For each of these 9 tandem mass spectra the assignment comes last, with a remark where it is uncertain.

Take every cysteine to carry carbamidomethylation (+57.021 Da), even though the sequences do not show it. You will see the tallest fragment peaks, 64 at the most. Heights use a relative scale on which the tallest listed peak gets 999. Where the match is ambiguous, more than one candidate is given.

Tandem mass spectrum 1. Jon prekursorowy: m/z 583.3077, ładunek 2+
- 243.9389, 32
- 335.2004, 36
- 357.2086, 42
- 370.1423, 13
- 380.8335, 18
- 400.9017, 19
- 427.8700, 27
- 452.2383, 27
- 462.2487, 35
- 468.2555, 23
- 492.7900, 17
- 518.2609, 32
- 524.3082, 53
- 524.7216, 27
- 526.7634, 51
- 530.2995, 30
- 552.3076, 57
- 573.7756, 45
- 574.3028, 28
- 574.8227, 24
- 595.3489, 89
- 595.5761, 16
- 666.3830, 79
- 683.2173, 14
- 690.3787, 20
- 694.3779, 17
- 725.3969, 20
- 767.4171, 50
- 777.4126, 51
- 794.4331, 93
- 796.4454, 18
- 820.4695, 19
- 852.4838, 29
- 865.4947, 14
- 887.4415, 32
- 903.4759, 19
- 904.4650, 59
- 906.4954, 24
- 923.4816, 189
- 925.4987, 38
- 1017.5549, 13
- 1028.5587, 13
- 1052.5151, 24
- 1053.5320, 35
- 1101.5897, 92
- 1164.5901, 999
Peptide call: IEEQAAK[+86.0368]YK
Match confidence: 55%
Other possibilities: IEEQAAKYK[+86.0368] 35%
Assignments (best match):
| m/z | ion |
|---|---|
| 462.2487 | y7++ |
| 518.2609 | y8-NH3++ |
| 524.3082 | y3 |
| 526.7634 | y8++ |
| 574.3028 | precursor-H2O++ |
| 595.3489 | y4 |
| 666.3830 | y5 |
| 777.4126 | y6-NH3 |
| 794.4331 | y6 |
| 923.4816 | y7 |
| 1052.5151 | y8 |

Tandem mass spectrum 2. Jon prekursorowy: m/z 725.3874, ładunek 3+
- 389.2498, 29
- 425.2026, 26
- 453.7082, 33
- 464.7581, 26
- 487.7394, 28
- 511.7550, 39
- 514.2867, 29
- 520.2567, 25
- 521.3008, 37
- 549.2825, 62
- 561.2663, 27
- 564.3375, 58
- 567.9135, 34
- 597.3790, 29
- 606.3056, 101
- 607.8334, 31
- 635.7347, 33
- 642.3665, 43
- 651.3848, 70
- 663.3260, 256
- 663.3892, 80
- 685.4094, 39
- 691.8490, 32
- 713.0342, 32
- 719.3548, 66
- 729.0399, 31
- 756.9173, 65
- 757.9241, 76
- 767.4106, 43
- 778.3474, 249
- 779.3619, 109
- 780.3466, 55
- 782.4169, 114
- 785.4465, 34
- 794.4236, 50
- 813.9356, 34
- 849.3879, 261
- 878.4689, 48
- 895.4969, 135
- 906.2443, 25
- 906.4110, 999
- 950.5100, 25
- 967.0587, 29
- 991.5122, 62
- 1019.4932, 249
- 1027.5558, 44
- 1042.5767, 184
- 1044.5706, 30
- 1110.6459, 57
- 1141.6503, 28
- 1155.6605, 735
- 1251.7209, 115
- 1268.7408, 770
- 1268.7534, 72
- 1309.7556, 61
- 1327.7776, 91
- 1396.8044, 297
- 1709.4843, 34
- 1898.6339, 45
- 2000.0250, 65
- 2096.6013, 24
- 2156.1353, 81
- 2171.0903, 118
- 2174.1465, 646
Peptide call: KNPPK[+86.0368]MLFLLGADGGCITR
Match confidence: 75%
Other possibilities: K[+86.0368]NPPKMLFLLGADGGCITR 15%
Assignments (best match):
| m/z | ion |
|---|---|
| 389.2498 | y3 |
| 425.2026 | y8++ |
| 453.7082 | y9++ |
| 549.2825 | y4 |
| 606.3056 | y5 |
| 651.3848 | b5 |
| 663.3260 | y6 |
| 663.3892 | b11++ |
| 778.3474 | y7 |
| 782.4169 | b6 |
| 849.3879 | y8 |
| 878.4689 | b7-NH3 |
| 895.4969 | b7 |
| 906.4110 | y9 |
| 991.5122 | b18-H2O++ |
| 1019.4932 | y10 |
| 1042.5767 | b8 |
| 1155.6605 | b9 |
| 1251.7209 | b10-NH3 |
| 1268.7408 | b10 |
| 1396.8044 | b12 |
| 2000.0250 | b18 |
| 2174.1465 | precursor |

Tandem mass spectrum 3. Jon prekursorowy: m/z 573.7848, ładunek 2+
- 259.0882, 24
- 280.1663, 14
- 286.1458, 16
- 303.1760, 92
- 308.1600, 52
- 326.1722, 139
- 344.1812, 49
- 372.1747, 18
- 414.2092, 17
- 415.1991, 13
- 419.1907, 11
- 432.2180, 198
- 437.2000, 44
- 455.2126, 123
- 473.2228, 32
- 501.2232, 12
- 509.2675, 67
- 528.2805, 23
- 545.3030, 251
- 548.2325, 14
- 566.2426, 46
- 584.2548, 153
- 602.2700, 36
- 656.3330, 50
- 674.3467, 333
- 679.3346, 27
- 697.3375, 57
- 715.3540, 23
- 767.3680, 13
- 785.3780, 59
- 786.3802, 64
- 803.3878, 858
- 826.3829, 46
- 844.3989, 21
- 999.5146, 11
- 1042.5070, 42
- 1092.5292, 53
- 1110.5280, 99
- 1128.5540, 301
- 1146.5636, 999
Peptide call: EK[+86.0368]EELEQR
Match confidence: 90%
Assignments:
| m/z | ion |
|---|---|
| 286.1458 | y2-NH3 |
| 303.1760 | y2 |
| 326.1722 | b2-H2O |
| 344.1812 | b2 |
| 372.1747 | int. EEL |
| 414.2092 | y3-H2O |
| 415.1991 | y3-NH3 |
| 432.2180 | y3 |
| 455.2126 | b3-H2O |
| 473.2228 | b3 |
| 509.2675 | y7++ |
| 528.2805 | y4-NH3 |
| 545.3030 | y4 |
| 584.2548 | b4-H2O |
| 602.2700 | b4 |
| 656.3330 | y5-H2O |
| 674.3467 | y5 |
| 697.3375 | b5-H2O |
| 715.3540 | b5 |
| 785.3780 | y6-H2O |
| 803.3878 | y6 |
| 826.3829 | b6-H2O |
| 844.3989 | b6 |
| 999.5146 | y7-H2O |
| 1146.5636 | precursor |

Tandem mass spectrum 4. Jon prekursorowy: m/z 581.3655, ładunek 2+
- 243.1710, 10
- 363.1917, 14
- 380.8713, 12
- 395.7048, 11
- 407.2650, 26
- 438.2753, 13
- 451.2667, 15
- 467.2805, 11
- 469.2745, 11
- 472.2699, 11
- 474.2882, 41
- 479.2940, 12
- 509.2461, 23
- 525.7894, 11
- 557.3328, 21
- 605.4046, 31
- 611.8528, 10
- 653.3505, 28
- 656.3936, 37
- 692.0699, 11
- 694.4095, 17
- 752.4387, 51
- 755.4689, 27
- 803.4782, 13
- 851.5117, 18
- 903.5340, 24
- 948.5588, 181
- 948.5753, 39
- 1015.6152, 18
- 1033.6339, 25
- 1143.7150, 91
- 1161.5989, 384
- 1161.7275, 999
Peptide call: KDK[+86.0368]VVVFLK
Match confidence: 25%
Other possibilities: K[+86.0368]DKVVVFLK 15%; something else 60%
Assignments (best match):
| m/z | ion |
|---|---|
| 243.1710 | y2-NH3 |
| 407.2650 | y3 |
| 557.3328 | b4 |
| 605.4046 | y5 |
| 656.3936 | b5 |
| 755.4689 | b6 |
| 1015.6152 | b8 |
| 1033.6339 | y8 |
| 1161.7275 | precursor |

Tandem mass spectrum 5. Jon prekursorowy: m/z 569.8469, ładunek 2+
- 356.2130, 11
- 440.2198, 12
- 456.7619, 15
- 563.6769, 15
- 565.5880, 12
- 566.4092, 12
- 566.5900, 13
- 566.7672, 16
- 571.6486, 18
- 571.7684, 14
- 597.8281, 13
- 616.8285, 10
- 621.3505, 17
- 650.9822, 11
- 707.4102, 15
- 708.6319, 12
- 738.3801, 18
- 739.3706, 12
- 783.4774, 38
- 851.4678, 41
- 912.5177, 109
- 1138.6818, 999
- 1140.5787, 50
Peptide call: LLEK[+86.0368]HITAK
Match confidence: 35%
Other possibilities: something else 65%
Assignments:
| m/z | ion |
|---|---|
| 456.7619 | y7++ |
| 707.4102 | b5 |
| 783.4774 | y6 |
| 912.5177 | y7 |
| 1138.6818 | precursor |

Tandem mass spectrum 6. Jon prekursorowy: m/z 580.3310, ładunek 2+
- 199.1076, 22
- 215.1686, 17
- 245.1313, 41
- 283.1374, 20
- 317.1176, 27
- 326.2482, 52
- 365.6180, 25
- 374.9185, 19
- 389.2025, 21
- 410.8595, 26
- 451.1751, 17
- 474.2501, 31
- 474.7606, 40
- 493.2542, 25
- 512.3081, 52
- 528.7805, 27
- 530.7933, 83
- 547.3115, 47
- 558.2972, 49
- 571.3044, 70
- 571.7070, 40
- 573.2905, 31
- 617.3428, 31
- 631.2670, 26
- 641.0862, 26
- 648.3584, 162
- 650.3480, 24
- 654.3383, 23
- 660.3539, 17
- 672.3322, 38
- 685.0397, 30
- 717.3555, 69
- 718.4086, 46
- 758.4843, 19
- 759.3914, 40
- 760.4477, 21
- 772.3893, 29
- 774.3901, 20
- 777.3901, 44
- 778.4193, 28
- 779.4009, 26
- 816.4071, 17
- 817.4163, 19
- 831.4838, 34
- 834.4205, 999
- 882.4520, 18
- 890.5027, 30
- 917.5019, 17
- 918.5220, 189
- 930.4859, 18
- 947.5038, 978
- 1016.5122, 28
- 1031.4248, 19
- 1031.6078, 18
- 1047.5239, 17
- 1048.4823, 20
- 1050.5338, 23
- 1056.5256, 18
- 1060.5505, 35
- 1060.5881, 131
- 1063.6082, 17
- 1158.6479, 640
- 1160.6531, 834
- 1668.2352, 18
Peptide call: VLLGETGK[+86.0368]EK
Match confidence: 65%
Other possibilities: VLLGETGKEK[+86.0368] 20%; something else 15%
Assignments (best match):
| m/z | ion |
|---|---|
| 326.2482 | b3 |
| 389.2025 | y6++ |
| 474.2501 | y8++ |
| 512.3081 | b5 |
| 530.7933 | y9++ |
| 547.3115 | y4 |
| 648.3584 | y5 |
| 759.3914 | y6-H2O |
| 777.3901 | y6 |
| 816.4071 | y7-H2O |
| 834.4205 | y7 |
| 930.4859 | y8-NH3 |
| 947.5038 | y8 |
| 1060.5881 | y9 |

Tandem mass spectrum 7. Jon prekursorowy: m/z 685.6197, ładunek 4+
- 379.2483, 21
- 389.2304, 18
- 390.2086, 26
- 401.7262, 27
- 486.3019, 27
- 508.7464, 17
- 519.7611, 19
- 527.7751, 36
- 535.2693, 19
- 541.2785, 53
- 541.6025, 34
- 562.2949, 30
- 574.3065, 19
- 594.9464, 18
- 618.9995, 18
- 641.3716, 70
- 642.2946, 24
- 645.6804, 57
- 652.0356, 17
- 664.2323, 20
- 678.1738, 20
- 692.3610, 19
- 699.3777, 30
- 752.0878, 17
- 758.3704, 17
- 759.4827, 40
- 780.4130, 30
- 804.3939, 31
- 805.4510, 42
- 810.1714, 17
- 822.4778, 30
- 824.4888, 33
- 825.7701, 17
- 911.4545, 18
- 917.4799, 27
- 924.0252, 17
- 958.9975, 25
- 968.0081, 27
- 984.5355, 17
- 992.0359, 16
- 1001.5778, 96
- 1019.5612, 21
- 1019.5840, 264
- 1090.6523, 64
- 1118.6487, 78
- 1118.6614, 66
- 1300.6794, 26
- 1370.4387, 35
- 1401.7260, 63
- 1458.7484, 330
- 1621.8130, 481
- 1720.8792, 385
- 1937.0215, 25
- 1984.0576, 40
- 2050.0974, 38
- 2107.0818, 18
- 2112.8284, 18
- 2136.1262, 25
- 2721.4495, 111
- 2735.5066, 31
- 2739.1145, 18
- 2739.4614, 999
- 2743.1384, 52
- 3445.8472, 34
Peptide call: KHLPESLK[+86.0368]VYGTVFHINQGNPFK
Match confidence: 90%
Assignments:
| m/z | ion |
|---|---|
| 379.2483 | b3 |
| 527.7751 | y9++ |
| 541.2785 | y14+++ |
| 562.2949 | y5 |
| 574.3065 | y15+++ |
| 641.3716 | b10++ |
| 645.6804 | y16+++ |
| 692.3610 | b6 |
| 804.3939 | y7 |
| 805.4510 | b7 |
| 917.4799 | y8 |
| 958.9975 | y16-H2O++ |
| 968.0081 | y16++ |
| 1001.5778 | b8-H2O |
| 1019.5840 | b8 |
| 1118.6614 | b9 |
| 1300.6794 | y11 |
| 1401.7260 | y12 |
| 1458.7484 | y13 |
| 1621.8130 | y14 |
| 1720.8792 | y15 |
| 2050.0974 | b17 |
| 2739.4614 | precursor |

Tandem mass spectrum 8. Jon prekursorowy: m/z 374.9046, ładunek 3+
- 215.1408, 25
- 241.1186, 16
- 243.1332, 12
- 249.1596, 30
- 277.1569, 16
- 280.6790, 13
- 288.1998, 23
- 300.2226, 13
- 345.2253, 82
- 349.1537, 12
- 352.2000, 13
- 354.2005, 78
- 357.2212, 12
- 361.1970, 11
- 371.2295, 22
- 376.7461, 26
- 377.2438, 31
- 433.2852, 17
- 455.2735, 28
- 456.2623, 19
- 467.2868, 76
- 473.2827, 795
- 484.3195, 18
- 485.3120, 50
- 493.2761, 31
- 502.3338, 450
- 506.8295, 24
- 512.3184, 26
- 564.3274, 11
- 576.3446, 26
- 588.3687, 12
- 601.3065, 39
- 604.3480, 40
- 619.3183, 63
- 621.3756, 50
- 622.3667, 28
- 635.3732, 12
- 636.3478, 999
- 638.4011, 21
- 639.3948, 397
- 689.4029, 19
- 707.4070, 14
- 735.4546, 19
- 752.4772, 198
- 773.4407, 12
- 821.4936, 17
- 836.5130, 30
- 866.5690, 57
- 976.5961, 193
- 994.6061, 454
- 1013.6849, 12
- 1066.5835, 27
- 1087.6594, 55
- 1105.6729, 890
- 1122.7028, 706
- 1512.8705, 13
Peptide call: KEIIHK[+86.0368]IR
Match confidence: 90%
Assignments:
| m/z | ion |
|---|---|
| 241.1186 | b2-NH3 |
| 288.1998 | y2 |
| 354.2005 | b3-NH3 |
| 371.2295 | b3 |
| 376.7461 | y5++ |
| 433.2852 | y6++ |
| 467.2868 | b4-NH3 |
| 484.3195 | b4 |
| 485.3120 | y3-NH3 |
| 493.2761 | int. EIIH |
| 502.3338 | y3 |
| 604.3480 | b5-NH3 |
| 621.3756 | b5 |
| 622.3667 | y4-NH3 |
| 639.3948 | y4 |
| 735.4546 | y5-NH3 |
| 752.4772 | y5 |
| 976.5961 | y7-H2O |
| 994.6061 | y7 |
| 1122.7028 | precursor |

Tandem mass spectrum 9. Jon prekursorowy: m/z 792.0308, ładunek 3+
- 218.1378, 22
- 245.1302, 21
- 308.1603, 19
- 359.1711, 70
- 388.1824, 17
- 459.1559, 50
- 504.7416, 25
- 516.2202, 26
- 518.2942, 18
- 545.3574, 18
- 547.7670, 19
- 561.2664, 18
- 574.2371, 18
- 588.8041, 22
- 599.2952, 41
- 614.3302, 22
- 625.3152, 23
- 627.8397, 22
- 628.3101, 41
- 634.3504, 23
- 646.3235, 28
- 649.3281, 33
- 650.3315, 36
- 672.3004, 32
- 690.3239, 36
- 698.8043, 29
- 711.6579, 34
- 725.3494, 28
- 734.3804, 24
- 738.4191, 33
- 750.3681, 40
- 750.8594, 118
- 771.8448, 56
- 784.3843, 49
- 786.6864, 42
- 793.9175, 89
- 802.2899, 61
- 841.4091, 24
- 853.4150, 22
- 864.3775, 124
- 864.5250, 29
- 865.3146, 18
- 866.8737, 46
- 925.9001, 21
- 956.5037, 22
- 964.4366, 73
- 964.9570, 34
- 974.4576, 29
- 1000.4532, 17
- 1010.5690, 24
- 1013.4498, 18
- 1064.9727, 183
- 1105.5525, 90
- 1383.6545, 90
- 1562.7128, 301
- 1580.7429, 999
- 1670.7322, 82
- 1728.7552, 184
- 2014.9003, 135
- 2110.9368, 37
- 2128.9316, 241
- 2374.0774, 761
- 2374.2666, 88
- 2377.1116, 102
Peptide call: LMNSK[+72.0211]GEYQGVFHCAMETAK with an M+1 precursor
Match confidence: 40%
Other possibilities: something else 60%
Assignments:
| m/z | ion |
|---|---|
| 245.1302 | b2 |
| 359.1711 | b3 |
| 561.2664 | y5-H2O |
| 628.3101 | b5-H2O |
| 646.3235 | b5 |
| 672.3004 | y17+++ |
| 864.3775 | y15++ |
| 964.4366 | y16++ |
| 1064.9727 | y18++ |
| 1670.7322 | y14 |
| 2014.9003 | y17 |
| 2110.9368 | y18-H2O |
| 2128.9316 | y18 |

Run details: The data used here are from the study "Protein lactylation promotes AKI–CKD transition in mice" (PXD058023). Organism(s): Mus musculus. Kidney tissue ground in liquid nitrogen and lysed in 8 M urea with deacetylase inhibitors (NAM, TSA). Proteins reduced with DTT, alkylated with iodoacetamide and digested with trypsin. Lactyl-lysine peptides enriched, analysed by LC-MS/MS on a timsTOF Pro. Proteolysis: trypsin. Data were collected on timsTOF Pro. Fragment peaks have been charge-reduced to 1+ wherever their charge could be determined.